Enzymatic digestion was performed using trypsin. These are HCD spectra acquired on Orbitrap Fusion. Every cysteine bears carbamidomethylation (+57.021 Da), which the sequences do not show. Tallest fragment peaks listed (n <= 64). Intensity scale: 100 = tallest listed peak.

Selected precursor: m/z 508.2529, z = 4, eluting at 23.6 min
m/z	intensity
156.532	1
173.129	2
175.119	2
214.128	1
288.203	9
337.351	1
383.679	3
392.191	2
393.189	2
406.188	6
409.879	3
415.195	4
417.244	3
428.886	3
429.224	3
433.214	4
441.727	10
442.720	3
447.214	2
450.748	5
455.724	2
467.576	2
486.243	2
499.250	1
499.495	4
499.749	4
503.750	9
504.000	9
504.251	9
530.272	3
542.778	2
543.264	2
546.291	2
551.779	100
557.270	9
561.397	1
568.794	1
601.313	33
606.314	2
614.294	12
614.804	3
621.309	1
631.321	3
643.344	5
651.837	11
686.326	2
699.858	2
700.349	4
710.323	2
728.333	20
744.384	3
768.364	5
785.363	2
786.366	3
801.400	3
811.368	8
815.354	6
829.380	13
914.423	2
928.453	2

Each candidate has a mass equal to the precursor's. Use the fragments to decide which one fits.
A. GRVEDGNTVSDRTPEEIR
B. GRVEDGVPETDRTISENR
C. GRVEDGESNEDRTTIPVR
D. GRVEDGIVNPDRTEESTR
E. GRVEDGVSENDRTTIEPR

A; GRVEDGNTVSDRTPEEIR.

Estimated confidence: 99%
Peaks accounted for: 551.779 y9^2, 601.313 y10^2, 728.333 b7, 829.380 b8, 614.294 b6, 651.837 y11^2, 504.000 precursor-17^4, 504.251 precursor-17^4 iso1, 503.750 precursor-18^4, 288.203 y2, 557.270 b5, 811.368 b8-18, 406.188 b8-18^2, 450.748 y7^2, 643.344 y5, 415.195 b8^2, 499.749 y8-17^2, 700.349 y12-17^2, 786.366 y14-17^2, 744.384 y6, 417.244 y3, 455.724 b9-18^2, 175.119 y1, 543.264 y9-17^2, 542.778 y9-18^2, 710.323 b7-18, 546.291 y4, 928.453 b9, 699.858 y12-18^2, 499.250 y8-18^2, 214.128 b2